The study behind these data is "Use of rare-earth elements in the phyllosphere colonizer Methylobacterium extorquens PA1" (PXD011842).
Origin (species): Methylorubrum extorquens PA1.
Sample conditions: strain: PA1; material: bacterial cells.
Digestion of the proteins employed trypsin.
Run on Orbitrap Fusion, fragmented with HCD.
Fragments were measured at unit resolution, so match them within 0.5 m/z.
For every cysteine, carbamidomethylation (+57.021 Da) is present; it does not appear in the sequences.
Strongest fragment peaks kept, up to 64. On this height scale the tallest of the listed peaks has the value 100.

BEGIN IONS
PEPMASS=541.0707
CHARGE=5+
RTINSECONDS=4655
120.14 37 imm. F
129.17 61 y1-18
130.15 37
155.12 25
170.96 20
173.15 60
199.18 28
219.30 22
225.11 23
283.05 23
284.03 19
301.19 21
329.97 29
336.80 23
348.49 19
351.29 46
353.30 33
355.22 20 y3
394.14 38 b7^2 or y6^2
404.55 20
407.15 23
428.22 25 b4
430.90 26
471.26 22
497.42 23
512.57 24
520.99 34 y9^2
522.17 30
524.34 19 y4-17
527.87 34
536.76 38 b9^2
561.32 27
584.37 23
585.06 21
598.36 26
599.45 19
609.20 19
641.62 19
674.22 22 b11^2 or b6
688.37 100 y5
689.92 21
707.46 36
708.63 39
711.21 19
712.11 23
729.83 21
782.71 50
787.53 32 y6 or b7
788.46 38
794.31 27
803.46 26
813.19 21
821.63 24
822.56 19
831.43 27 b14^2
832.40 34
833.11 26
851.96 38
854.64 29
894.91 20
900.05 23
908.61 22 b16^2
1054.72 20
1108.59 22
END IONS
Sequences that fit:
1) LGKEMDLFHFQEEGPGVVFWHAK, 99%
Elemental formula: C127H181N31O33S
Calculated monoisotopic mass: 2700.3159 Da
Precursor error: +0.5 ppm
Protein's organism: Methylorubrum extorquens
Precursor neutral mass: 2700.317 Da